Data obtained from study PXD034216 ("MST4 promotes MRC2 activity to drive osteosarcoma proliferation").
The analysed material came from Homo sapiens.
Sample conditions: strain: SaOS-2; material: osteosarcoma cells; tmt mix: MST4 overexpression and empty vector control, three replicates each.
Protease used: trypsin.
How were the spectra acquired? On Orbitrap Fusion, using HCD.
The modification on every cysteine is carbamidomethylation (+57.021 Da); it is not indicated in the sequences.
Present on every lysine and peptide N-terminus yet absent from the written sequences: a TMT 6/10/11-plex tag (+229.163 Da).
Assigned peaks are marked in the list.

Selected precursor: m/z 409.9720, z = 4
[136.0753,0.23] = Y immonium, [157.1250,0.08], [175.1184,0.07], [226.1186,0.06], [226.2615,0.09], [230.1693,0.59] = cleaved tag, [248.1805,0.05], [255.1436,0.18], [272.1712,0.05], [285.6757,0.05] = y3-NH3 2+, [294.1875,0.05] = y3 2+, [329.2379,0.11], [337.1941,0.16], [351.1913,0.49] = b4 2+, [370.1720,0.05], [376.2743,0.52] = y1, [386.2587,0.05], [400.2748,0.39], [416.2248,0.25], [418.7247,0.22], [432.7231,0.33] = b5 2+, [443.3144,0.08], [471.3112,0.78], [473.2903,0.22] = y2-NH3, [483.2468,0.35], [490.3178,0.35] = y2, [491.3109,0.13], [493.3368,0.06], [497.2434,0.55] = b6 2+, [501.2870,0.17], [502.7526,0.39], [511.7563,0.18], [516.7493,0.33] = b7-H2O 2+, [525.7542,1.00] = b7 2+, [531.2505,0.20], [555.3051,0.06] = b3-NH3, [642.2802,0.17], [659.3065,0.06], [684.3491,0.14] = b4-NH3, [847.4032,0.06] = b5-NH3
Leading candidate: GREEYEGPNK
Est. probability: 99%
Other possibilities: -
PTMs: only the fixed ones
Intensity explained: 53%
Cleavages seen: 6 of 9
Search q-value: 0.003
Protein: Splicing factor, proline- and glutamine-rich (SFPQ, P23246)
Species: Homo sapiens
Observed mass: 1635.859 Da